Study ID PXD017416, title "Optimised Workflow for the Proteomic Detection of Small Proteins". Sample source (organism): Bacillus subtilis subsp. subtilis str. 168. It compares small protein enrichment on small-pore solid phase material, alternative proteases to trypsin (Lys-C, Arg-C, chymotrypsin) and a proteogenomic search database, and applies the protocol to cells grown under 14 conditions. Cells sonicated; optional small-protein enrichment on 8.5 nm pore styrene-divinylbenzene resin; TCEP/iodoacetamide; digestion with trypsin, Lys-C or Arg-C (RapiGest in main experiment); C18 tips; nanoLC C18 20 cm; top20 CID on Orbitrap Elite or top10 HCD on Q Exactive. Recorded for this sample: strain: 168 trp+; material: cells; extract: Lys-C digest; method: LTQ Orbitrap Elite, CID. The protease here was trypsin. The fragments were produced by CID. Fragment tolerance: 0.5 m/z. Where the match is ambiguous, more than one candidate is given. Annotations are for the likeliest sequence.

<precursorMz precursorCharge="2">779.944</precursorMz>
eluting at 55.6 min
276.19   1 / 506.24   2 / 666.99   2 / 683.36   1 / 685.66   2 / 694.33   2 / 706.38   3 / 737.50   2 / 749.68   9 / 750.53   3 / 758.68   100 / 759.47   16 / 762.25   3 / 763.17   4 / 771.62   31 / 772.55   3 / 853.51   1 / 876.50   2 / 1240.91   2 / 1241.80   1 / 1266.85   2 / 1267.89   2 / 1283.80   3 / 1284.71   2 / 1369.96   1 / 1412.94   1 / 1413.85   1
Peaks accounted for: 1283.80 (b11); 706.38 (y6); 506.24 (y4); 1284.71 (b11+i); 276.19 (y2); 853.51 (b7)
Top hit: [Carbamyl]-LLKREGLSLTEEK
Estimated probability: 40%
Close rivals: LLK[Carbamyl]REGLSLTEEK (prob. 35%)
These differ only in where the modification sits.
Measured neutral mass: 1557.873 Da